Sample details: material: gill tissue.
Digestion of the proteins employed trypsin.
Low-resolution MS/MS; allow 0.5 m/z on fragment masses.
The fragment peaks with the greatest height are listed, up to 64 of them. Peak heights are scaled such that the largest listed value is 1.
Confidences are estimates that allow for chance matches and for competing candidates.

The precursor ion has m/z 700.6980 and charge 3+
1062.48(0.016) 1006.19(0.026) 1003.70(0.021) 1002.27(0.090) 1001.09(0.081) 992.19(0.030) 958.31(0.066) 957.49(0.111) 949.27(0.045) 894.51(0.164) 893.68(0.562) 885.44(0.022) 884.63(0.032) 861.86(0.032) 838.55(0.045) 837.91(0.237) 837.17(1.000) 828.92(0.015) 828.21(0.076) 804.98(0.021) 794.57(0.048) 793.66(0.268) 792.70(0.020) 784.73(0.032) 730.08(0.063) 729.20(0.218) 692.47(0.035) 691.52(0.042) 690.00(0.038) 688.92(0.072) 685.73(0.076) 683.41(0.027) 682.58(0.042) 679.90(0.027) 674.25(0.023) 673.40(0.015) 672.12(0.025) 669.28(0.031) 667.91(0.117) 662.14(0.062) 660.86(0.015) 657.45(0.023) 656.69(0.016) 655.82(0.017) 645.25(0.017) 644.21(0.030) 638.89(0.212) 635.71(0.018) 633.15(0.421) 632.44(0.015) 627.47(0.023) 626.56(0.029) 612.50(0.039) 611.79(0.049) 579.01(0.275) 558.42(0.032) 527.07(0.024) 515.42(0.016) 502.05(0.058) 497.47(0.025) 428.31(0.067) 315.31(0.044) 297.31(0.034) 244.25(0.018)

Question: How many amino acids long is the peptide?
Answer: Peptide length = 19 residues.

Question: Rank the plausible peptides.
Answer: VSQLSESM[Oxidation]GYPIQAIHVPK - 99%

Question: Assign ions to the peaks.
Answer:
- y9++, 502.05
- y13++, 729.20
- y14++, 793.66
- y15++, 837.17
- y16++, 893.68
- y17++, 957.49
- y17+++, 638.89
- y18++, 1001.09
- y18+++, 667.91
- b3, 315.31
- b4, 428.31
- b6, 644.21

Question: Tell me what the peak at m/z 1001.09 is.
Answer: The peak at m/z 1001.09 is y18++: the last 18 residues (SQLSESMGYPIQAIHVPK), charge 2+.

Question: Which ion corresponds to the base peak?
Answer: m/z 837.17, ion y15++, the last 15 residues (SESMGYPIQAIHVPK), charge 2+.

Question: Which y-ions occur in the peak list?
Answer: y9, y13, y14, y15, y16, y17 and y18.

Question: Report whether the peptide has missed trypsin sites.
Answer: Zero.